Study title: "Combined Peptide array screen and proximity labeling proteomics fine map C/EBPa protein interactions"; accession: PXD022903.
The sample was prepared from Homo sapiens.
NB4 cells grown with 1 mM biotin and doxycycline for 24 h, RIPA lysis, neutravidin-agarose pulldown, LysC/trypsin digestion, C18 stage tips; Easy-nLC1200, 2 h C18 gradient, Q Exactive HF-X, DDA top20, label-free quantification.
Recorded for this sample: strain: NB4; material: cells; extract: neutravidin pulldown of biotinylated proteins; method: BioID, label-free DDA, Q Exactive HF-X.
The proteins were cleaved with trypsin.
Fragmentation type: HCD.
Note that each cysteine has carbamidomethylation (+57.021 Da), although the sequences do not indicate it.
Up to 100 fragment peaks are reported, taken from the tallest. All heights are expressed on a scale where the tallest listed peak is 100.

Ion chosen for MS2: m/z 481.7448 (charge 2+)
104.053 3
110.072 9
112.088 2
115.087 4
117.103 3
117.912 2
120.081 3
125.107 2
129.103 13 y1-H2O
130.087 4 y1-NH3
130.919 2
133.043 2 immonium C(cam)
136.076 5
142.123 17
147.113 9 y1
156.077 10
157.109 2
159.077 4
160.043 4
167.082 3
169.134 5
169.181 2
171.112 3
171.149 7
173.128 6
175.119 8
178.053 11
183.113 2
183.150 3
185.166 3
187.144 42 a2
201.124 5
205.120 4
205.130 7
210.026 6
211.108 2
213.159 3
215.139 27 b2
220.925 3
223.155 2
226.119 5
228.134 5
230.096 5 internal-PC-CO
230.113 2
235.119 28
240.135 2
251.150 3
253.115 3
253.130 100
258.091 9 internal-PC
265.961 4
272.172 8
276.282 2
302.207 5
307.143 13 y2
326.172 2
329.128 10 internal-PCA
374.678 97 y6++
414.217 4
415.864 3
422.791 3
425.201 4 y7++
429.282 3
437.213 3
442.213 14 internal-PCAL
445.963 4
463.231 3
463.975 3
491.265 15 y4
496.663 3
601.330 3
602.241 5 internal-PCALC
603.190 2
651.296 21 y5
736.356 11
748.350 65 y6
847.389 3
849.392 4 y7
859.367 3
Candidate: ITPCALCK
Probability: 99%
PTMs: only the fixed ones
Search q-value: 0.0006
Source protein: Zinc finger MYM-type protein 4 (ZMYM4, Q5VZL5)
Taxon: Homo sapiens
Neutral mass: 961.475 Da
Stretches of unproven order: A5-L6